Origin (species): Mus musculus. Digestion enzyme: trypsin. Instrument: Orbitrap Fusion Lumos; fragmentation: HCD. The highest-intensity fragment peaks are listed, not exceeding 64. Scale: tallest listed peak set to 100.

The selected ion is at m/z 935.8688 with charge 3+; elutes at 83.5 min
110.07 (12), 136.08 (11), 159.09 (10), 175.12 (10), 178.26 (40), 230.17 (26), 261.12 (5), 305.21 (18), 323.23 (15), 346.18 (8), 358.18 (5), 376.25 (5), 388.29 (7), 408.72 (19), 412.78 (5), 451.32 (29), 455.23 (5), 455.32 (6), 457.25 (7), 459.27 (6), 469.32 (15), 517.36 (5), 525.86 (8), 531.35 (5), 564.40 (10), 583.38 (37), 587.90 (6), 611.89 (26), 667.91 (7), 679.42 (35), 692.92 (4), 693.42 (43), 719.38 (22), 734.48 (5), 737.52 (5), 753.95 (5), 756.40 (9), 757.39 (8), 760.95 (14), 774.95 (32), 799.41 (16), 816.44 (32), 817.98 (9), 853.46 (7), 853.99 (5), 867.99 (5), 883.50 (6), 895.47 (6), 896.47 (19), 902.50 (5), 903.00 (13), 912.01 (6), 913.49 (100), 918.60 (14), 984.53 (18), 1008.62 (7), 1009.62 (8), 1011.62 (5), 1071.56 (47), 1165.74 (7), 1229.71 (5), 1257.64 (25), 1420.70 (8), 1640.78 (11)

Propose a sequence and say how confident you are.
(+304.21)-AGK(+304.21)PVIC(+57.02)ATQMLESM(+15.99)IK(+304.21)
Match probability: 95%
Other possibilities: (+304.21)-AGK(+304.21)PVIC(+57.02)ATQM(+15.99)LESMIK(+304.21) (5%)

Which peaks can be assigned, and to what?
[(305.21, "whole tag"), (376.25, "b1"), (451.32, "y1"), (531.35, "b5(2+)"), (564.40, "y2"), (587.90, "b6(2+)"), (667.91, "b7(2+)"), (734.48, "y4-CH4SO"), (753.95, "b9(2+)"), (817.98, "b10(2+)"), (883.50, "b11(2+)"), (913.49, "y13-H2O(2+)")]
Looks chimeric with: (+304.21)-K(+304.21)SLLDGYYWSAPPPYLGNR, 3+, precursor 935.85. Ions: y1 175.12, y3 346.18, y4 459.27, y6 719.38, y7 816.44, y9 984.53, y10 1071.56, y11 1257.64, y12 1420.70, y14 1640.78